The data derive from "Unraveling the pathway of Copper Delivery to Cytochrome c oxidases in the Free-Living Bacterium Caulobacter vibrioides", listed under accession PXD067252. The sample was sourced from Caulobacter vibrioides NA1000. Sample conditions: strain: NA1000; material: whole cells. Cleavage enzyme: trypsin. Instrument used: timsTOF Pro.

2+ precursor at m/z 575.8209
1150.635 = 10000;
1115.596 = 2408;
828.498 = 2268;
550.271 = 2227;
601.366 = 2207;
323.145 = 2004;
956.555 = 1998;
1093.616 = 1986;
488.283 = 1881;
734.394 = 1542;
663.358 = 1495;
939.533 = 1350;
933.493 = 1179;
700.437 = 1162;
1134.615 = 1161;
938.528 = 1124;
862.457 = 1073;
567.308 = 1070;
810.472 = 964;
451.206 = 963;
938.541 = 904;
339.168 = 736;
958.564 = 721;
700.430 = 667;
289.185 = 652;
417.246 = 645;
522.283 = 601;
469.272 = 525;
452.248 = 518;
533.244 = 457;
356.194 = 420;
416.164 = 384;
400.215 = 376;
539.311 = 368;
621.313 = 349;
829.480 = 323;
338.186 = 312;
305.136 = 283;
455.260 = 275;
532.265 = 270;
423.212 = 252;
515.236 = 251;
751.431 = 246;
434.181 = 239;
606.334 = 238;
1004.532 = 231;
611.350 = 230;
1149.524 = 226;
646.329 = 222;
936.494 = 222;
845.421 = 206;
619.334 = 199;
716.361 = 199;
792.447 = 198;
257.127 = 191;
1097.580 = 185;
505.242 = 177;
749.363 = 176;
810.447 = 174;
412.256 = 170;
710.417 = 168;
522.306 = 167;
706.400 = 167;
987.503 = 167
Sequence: GHQQVIAQAAK
ID confidence: 0.99
Monoisotopic mass: 1149.6255 Da | Error: +1.6 ppm | Explained intensity: 73% | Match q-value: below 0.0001 | From protein: Riboflavin biosynthesis protein (CCNA_00740, A0A0H3C659) | Location: 32-42 | Organism: Caulobacter vibrioides | Order not shown by the fragments: none
Labelled peaks:
289.19 → y3
417.25 → y4
488.28 → y5
601.37 → y6
700.44 → y7
828.50 → y8
956.56 → y9
1093.62 → y10
323.15 → b3
451.21 → b4
550.27 → b5
663.36 → b6
734.39 → b7
862.46 → b8
933.49 → b9
1004.53 → b10
400.22 → y4-NH3
939.53 → y9-NH3
305.14 → b3-H2O
434.18 → b4-NH3
532.27 → b5-H2O
533.24 → b5-NH3
646.33 → b6-NH3
845.42 → b8-NH3
423.21 → b8-NH3++
987.50 → b10-NH3
522.28 → a5
706.40 → a7
567.31 → precursor-NH3++
1150.64 → precursor
257.13 → int QQ
356.19 → int QQV
412.26 → int QVIA